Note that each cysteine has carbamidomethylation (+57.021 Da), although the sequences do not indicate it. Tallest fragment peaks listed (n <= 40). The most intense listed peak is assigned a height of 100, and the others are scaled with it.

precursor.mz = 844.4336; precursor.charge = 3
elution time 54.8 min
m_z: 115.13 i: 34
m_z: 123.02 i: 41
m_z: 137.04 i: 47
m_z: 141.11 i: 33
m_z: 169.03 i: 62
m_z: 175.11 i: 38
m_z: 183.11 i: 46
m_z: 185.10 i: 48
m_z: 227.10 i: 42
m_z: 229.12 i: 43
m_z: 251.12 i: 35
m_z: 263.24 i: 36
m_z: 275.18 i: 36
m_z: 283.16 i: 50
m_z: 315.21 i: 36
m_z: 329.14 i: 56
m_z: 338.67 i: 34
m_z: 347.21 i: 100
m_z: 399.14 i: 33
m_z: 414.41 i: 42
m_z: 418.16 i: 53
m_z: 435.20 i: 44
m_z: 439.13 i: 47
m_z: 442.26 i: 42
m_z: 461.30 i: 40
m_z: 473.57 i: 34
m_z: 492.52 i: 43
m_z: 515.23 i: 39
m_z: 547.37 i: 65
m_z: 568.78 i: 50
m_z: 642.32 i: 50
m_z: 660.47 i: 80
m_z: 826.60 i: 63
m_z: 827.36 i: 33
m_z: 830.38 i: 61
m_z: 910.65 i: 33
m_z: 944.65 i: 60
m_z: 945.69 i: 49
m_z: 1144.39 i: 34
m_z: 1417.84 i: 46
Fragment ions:
175.11: y1
547.37: y5
660.47: y6
944.65: y9
1417.84: y14
347.21: b3
Top hit: QFAIPAVNCIGTDSINAVLETAAR
Conf.: 0.90
Could also be: nothing close
PTMs: only the fixed ones
Formula: C109H179N31O36S
Monoisotopic mass: 2530.2850 Da
Intensity explained: 21%
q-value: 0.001
Protein match: Fructose-bisphosphate aldolase class 2 (fbaA, P57526)
Residues: 28-51
Measured neutral mass: 2530.279 Da

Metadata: Origin (species): Buchnera aphidicola str. APS (Acyrthosiphon pisum). Experimental condition: strain: APS (symbiont of Acyrthosiphon pisum); material: Buchnera cells isolated from pea aphids; host: Acyrthosiphon pisum line LSR1, 4th instar. The proteins were cleaved with trypsin. Instrument = Orbitrap Fusion. MS2 resolution: low (0.5 m/z tolerance).